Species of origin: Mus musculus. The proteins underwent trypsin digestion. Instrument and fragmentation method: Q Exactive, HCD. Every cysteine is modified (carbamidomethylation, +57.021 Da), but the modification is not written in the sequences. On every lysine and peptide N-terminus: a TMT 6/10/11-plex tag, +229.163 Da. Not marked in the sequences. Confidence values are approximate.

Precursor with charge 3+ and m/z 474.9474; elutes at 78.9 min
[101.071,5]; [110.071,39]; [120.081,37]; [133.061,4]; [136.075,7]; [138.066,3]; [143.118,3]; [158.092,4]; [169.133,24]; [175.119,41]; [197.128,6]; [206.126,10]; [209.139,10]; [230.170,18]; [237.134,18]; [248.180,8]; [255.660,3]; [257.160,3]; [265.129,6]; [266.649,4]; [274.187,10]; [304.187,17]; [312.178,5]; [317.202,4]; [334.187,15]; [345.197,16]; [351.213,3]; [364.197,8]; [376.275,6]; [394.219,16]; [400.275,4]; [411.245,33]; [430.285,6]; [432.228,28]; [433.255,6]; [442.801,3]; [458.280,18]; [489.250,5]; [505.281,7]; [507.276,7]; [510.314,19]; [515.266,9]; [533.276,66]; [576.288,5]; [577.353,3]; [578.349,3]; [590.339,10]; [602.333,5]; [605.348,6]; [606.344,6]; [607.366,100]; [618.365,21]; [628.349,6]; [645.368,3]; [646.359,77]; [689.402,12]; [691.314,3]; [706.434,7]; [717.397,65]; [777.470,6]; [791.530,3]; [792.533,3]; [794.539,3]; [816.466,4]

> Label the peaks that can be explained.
{"175.119": "y1", "274.187": "y2", "411.245": "y3", "206.126": "y3++", "510.314": "y4", "255.660": "y4++", "607.366": "y5", "304.187": "y5++", "706.434": "y6", "777.470": "y7", "317.202": "b1", "432.228": "b2", "533.276": "b3", "646.359": "b4", "717.397": "b5", "816.466": "b6", "158.092": "y1-NH3", "257.160": "y2-NH3", "394.219": "y3-NH3", "590.339": "y5-NH3", "689.402": "y6-NH3", "515.266": "b3-H2O", "628.349": "b4-H2O", "505.281": "a3", "618.365": "a4", "169.133": "internal VP-CO", "197.128": "internal VP", "209.139": "internal VH-CO", "237.134": "internal VH", "334.187": "internal PVH", "433.255": "internal VPVH", "110.071": "imm H", "230.170": "cleaved tag"}

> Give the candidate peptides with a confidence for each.
SDTLAVPVHVR, 99%